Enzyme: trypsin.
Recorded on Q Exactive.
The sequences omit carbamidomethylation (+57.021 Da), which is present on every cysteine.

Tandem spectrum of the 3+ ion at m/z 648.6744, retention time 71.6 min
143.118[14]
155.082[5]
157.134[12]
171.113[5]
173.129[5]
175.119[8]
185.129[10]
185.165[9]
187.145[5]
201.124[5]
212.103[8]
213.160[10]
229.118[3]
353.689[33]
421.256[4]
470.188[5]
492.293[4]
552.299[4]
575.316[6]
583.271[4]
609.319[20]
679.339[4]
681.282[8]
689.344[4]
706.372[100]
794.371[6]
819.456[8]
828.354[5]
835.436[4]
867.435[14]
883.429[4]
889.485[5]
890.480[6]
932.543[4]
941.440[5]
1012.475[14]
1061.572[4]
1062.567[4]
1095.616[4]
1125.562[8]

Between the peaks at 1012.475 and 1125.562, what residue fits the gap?
The residue matching the gap of 113.087 is leucine or isoleucine (L/I), residue mass 113.084.

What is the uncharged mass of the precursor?
1943.001 Da, where the mass equals 3 times (m/z − 1.00728).

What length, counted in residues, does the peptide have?
Length: 17 residues.

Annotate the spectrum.
y_1 +R (175.12), y_3 +FV (421.26), y_4 +M (552.30), y_5 +G (609.32), y_6 +P (706.37), y_6^2+ (353.69), y_7 +L (819.46), y_8 +L (932.54), b_2 +AI (185.13), b_8 (883.43), b_9 +E (1012.48), b_10 +L (1125.56), y_6-17 (689.34), a_2 (157.13), internal PG (155.08), internal PN (212.10), internal PNEE (470.19), internal PNEEL (583.27), internal PNPNEE (681.28)

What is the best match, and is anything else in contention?
AIFPNPNEELLPGMFVR
Confidence: 0.99

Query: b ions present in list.
b2, b8, b9 and b10.

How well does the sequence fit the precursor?
Referenced to the computed m/z of 648.6731, the error is +2.0 ppm.

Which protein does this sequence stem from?
Efflux RND transporter periplasmic adaptor subunit (GPY51_11165, A0A6L9JMP3), residues 280 to 296.